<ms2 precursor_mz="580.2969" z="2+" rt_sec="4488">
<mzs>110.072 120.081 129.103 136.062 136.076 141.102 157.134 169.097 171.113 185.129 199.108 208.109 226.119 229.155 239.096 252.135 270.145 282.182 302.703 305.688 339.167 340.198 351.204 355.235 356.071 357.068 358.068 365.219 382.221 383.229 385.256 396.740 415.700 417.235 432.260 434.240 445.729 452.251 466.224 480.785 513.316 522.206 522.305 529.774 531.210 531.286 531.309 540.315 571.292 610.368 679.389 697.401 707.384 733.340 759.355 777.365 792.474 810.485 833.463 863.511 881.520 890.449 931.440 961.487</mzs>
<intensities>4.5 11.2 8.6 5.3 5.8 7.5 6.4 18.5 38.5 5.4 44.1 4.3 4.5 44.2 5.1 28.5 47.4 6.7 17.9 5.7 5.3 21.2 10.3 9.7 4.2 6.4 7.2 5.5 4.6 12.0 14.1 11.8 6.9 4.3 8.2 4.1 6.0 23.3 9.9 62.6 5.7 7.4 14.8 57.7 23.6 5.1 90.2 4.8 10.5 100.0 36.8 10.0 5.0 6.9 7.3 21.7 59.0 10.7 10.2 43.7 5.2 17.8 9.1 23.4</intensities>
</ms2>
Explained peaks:
y2 +PL 229.155
y3 +R 385.256
y4 +Q 513.316
y5 +P 610.368
y5(2+) 305.688
y6 +S[Phospho] 777.365
y7 +L 890.449
y7(2+) 445.729
y8 +A 961.487
y9(2+) +P 529.774
b2 +TP 199.108
b3 +A 270.145
b4 +L 383.229
b8 931.440
b8(2+) 466.224
y6-98 679.389
y6-18 759.355
y6-98(2+) 340.198
y7-98 792.474
y7-98(2+) 396.740
y8-98 863.511
y8-98(2+) 432.260
y9-98(2+) 480.785
b3-18 252.135
b4-18 365.219
b5-98 452.251
b8-98 833.463
b8-98(2+) 417.235
a2 171.113
a4 355.235
parent-98(2+) 531.309
parent-18(2+) 571.292
int PA-28 141.102
int AL-28 157.134
int PA 169.097
int AL 185.129
int PQ 226.119
int PAL 282.182
int PQR 382.221
What it could be:
#1 TPALS[Phospho]PQRPL [99%]
Chemical formula: C48H83N14O17P
Calculated monoisotopic mass: 1158.5798 Da
Precursor mass error: -0.5 ppm
Matched intensity: 82%
Specificity: one end was not made by the enzyme
Order taken from the database: P9-L10

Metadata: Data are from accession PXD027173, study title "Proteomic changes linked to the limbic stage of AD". The sample analysed here came from Homo sapiens. Recorded for this sample: material: brain tissue, hippocampal formation; clinical group: Alzheimer's disease (Braak stage III-IV); extract: Fe(III)-IMAC phosphopeptide enrichment. Cleavage enzyme: trypsin. Fragmentation was carried out by HCD, with Q Exactive HF as the instrument.